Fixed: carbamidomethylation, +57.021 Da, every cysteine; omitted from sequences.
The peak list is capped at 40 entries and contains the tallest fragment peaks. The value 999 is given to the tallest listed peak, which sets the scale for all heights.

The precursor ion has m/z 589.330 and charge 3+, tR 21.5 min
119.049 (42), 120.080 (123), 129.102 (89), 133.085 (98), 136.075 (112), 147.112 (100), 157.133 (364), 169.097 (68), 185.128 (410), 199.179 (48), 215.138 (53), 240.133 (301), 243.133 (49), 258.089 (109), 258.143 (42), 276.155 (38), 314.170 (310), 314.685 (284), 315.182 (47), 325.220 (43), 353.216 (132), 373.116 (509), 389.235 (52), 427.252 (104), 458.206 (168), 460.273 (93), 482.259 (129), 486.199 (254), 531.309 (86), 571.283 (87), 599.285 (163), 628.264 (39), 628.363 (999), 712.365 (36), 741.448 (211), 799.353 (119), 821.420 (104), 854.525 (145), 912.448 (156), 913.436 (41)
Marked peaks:
ion	m/z
y1	147.112
y2	276.155
y3	389.235
y4	460.273
y5	531.309
y6	628.363
y6^2	314.685
y7	741.448
y8	854.525
b2	185.128
b3	314.170
b4	427.252
b7	799.353
b8	912.448
y1-H2O	129.102
y2-H2O	258.143
a2	157.133
PA internal	169.097
LE-CO internal	215.138
PAA internal	240.133
LE internal	243.133
PC internal	258.089
IPAA internal	353.216
PCD internal	373.116
PAALE internal	482.259
IPCD internal	486.199
PCDIL internal	599.285
PCDILI internal	712.365
Proposed sequence: ALEIPCDILIPAALEK
Est. probability: 99%
Theoretical neutral mass: 1764.9696 Da; Explained intensity: 85%; Species: Dictyostelium discoideum; Neutral mass: 1764.968 Da; Order taken from the database: A1-L2, P5-D7

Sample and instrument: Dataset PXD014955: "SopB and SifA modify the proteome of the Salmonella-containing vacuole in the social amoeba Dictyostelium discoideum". Species listed for the study: Dictyostelium discoideum and Salmonella enterica subsp. enterica serovar Typhimurium str. 14028S. Recorded for this sample: fraction: gel slice 6. The peptides come from proteins digested with trypsin. The peptide ions were fragmented by HCD; the mass spectrometer was Q Exactive.